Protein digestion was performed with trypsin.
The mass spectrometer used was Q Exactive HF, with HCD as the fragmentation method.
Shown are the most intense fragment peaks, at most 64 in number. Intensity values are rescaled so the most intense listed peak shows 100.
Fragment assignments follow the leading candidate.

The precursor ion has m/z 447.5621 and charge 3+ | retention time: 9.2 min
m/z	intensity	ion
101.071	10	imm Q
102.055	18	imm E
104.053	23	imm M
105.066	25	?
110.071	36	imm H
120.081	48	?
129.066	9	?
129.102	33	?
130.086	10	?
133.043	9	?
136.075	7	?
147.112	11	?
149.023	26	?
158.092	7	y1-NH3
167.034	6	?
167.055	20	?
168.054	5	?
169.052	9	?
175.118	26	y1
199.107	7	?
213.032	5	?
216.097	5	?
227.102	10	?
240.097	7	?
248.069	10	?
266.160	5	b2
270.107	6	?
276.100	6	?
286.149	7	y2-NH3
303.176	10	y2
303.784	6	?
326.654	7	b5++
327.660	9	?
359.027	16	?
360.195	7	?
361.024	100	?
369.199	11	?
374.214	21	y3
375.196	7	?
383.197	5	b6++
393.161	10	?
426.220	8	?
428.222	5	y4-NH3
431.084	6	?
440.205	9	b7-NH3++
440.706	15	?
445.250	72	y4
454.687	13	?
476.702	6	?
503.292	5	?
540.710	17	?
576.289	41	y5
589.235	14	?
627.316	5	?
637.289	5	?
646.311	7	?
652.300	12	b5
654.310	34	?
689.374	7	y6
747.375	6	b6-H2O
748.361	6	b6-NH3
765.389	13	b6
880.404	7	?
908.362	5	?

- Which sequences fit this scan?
  KHQEELMAAQR
Certainty: 99%

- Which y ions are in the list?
  y1, y2, y3, y4, y5 and y6.

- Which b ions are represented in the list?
  b2, b5 and b6.

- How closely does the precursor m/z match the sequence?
  Since the calculated m/z is 447.5628, the error works out to -1.6 ppm.